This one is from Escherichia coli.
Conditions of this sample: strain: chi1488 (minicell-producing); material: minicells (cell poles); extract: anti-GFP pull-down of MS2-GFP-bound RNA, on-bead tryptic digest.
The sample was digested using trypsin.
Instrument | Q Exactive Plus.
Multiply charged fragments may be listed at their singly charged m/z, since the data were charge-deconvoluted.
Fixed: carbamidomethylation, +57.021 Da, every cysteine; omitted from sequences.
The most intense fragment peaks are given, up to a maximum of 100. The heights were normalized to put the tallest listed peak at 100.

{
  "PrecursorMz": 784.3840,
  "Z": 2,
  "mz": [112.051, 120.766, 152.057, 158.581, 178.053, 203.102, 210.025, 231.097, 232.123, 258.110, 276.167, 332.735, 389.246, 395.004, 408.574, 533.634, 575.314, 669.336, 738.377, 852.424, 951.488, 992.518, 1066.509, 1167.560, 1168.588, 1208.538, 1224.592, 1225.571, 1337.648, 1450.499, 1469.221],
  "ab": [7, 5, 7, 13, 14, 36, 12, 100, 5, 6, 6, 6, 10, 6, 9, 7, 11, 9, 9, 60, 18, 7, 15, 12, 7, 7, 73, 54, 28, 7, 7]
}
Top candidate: TEIGTDVNYGEITR
Reliability: 99%
Calculated monoisotopic mass: 1566.7526 Da
Precursor mass error: +0.6 ppm
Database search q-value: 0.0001
Protein: Malate:quinone oxidoreductase (mqo, Q8XE45)
Location: 200-213
Protein's organism: Escherichia coli
Residues the ladder does not order: T1-E2, G10-E11, T13-R14
Annotation:
- 203.10: a2
- 231.10: b2
- 276.17: y2
- 389.25: y3
- 575.31: y5
- 669.34: y12^2
- 738.38: y6
- 852.42: y7
- 951.49: y8
- 1066.51: y9
- 1167.56: y10
- 1224.59: y11
- 1337.65: y12